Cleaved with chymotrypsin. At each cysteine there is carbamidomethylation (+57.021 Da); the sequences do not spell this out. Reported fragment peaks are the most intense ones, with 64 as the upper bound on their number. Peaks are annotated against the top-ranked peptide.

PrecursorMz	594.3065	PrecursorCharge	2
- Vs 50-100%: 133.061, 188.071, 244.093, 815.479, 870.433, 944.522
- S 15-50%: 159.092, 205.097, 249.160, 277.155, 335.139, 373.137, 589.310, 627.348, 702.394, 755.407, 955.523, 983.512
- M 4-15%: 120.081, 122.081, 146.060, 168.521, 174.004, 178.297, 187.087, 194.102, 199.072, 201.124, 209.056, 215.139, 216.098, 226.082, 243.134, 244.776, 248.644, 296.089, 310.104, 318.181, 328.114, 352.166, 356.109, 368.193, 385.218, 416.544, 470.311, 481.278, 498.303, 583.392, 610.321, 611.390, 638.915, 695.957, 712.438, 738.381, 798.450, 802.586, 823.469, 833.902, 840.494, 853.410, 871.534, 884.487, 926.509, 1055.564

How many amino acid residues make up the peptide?
It contains 9 residues.

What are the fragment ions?
944.522 -> y7, 870.433 -> b7, 244.093 -> b2, 815.479 -> y6, 702.394 -> y5, 205.097 -> y1, 955.523 -> a8, 159.092 -> W immonium, 373.137 -> b3, 589.310 -> y4, 983.512 -> b8, 755.407 -> b6, 226.082 -> b2-H2O, 926.509 -> y7-H2O, 738.381 -> b6-NH3, 318.181 -> y2, 798.450 -> y6-NH3, 215.139 -> int. EL-CO, 853.410 -> b7-NH3, 216.098 -> a2, 356.109 -> b3-NH3, 243.134 -> int. EL, 498.303 -> int. LLRD, 385.218 -> int. LRD, 187.087 -> y1-H2O

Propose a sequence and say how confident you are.
- DQELLRDIW | near certain, 99%

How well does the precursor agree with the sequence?
Compared with the calculated m/z (594.3064), the error amounts to +0.2 ppm.